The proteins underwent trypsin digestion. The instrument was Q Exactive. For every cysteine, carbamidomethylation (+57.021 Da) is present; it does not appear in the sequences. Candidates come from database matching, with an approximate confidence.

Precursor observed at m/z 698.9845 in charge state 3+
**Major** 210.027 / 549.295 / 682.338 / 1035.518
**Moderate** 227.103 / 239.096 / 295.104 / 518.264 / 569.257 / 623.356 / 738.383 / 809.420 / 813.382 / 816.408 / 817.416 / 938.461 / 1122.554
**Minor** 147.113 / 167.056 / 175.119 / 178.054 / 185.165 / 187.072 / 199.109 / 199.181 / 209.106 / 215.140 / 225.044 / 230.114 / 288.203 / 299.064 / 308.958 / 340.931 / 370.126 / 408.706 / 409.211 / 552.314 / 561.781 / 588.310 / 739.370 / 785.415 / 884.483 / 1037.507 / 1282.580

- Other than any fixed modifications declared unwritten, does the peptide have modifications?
  No.

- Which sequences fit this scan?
  * AHGTMALMCSPEADALYTR (confident)

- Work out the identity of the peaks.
  175.119  y1
187.072  int. AD
199.109  int. PE-CO
209.106  b2
227.103  int. PE
518.264  y9 2+
552.314  y4
561.781  y10 2+
569.257  b6
623.356  y5
682.338  b7
738.383  y6
809.420  y7
813.382  b8
938.461  y8
1035.518  y9
1122.554  y10
1282.580  y11

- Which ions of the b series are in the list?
  b2, b6, b7 and b8.

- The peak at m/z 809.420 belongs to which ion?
  The ion y7 accounts for m/z 809.420: the last 7 residues (ADALYTR), charge 1+.

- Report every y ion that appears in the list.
  y1, y4, y5, y6, y7, y8, y9, y10 and y11.

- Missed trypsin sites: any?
  There are none.